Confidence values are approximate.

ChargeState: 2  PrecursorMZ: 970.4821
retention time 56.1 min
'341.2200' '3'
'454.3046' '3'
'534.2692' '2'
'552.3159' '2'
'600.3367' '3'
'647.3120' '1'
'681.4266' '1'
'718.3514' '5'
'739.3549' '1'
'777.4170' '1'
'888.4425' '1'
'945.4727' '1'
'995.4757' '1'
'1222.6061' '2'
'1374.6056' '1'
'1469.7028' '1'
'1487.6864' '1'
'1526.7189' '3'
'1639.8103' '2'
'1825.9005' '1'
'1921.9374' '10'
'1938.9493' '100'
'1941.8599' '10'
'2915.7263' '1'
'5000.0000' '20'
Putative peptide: SNVLGHMQQGGLPSPFDR, 0.90
Precursor mass error: +6.5 ppm
Matched intensity: 11%
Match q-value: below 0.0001
Neutral mass: 1938.950 Da
Peaks accounted for: [(718.3514, "y6"), (1526.7189, "y14"), (534.2692, "y4"), (1639.8103, "y15"), (1222.6061, "b12"), (1469.7028, "y13"), (945.4727, "y9"), (739.3549, "b7"), (888.4425, "y8"), (995.4757, "b9")]

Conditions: The sample under study is from Adineta vaga. Digestion enzyme: trypsin. Measurements were performed with timsTOF Pro as the instrument.